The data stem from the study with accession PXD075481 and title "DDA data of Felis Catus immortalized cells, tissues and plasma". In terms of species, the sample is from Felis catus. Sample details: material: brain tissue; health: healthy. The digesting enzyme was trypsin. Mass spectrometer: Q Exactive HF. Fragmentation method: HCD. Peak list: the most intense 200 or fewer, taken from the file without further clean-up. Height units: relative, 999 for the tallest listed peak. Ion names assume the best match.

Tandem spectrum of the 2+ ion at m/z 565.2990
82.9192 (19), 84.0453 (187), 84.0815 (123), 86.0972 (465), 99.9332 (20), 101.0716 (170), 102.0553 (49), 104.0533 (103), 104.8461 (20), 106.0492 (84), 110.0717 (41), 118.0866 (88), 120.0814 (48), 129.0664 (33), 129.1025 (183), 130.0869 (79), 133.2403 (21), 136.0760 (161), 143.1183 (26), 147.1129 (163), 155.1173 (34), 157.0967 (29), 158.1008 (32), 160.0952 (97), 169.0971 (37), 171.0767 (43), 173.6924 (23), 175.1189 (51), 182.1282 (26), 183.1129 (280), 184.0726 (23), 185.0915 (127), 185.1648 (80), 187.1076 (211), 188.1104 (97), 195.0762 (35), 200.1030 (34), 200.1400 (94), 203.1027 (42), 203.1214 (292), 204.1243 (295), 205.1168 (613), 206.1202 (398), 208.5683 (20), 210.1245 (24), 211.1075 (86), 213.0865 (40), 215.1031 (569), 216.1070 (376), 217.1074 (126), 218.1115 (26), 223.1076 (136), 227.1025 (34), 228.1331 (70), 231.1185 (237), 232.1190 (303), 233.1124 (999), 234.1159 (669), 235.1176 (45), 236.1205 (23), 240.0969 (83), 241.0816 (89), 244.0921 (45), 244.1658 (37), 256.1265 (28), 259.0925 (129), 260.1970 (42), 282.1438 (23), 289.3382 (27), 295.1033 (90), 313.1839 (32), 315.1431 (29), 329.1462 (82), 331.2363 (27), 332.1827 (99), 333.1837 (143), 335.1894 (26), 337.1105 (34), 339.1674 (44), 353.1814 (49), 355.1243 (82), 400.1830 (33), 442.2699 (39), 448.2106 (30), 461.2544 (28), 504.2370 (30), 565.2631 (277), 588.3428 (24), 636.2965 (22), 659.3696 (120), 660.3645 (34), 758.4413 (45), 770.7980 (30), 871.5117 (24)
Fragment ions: 84.0453: immonium E-H2O, 84.0815: immonium K-NH3, 86.0972: immonium L/I, 101.0716: immonium Q, 102.0553: a1, 129.1025: y1-H2O, 130.0869: y1-NH3, 147.1129: y1, 241.0816: b2-H2O, 259.0925: b2, 260.1970: y2, 331.2363: y3, 442.2699: y4-NH3, 588.3428: y5, 659.3696: y6, 758.4413: y7, 871.5117: y8
Top hit: EELVAEQAIK
ID confidence: 65%
Close rivals: EELVAEQALK (prob. 25%)
The sequence fits with Ile and with Leu.